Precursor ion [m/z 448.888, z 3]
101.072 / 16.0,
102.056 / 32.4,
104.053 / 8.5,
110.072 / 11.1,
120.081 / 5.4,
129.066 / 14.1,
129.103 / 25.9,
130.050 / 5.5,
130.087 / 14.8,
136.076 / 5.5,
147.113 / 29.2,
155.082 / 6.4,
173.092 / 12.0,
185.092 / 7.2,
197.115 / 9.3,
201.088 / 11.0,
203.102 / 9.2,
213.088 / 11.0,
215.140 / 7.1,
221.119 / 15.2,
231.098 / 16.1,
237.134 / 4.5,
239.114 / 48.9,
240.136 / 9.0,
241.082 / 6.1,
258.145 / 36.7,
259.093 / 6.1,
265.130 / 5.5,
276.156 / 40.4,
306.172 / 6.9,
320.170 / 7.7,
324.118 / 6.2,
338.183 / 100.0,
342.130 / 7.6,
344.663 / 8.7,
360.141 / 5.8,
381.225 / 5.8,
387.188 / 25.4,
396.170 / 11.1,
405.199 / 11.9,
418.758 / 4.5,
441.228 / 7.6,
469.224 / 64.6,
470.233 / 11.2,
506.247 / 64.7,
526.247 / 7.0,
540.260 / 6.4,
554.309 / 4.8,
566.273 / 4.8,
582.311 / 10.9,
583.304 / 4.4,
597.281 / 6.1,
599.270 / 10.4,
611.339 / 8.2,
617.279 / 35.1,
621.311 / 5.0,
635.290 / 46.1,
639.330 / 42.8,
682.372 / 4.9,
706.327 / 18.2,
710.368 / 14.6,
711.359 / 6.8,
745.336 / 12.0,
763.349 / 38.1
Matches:
  THVMLGAETEEK	confident, 99%
Modifications: none
Molecular formula: C56H93N15O21S
Theoretical neutral mass: 1343.6391 Da
Explained intensity: 84%
Precursor neutral mass: 1343.642 Da
Annotated peaks:
101.072	int. GA-CO
102.056	imm E
104.053	imm M
110.072	imm H
129.066	int. GA
129.103	y1-H2O
130.087	y1-NH3
147.113	y1
173.092	int. AE-CO
201.088	int. AE
203.102	y3^2
213.088	int. ET-H2O
231.098	int. ET
237.134	int. HV
239.114	b2
241.082	int. EE-H2O
258.145	y2-H2O
259.093	int. EE
276.156	y2
320.170	b6^2
338.183	b3
342.130	int. ETE-H2O
344.663	y6-H2O^2
360.141	int. ETE
387.188	y3-H2O
405.199	y3
441.228	a4
469.224	b4
506.247	y4
526.247	b10-H2O^2
554.309	a5
582.311	b5
611.339	a6
617.279	y5-H2O
635.290	y5
639.330	b6
682.372	a7
706.327	y6
710.368	b7
745.336	y7-H2O
763.349	y7

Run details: Organism: Homo sapiens. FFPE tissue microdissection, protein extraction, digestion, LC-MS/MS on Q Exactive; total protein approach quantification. Recorded for this sample: material: colorectal tissue, microdissected cells (FFPE); clinical group: adenoma. Cleavage enzyme: trypsin. Tandem mass spectra were obtained by HCD.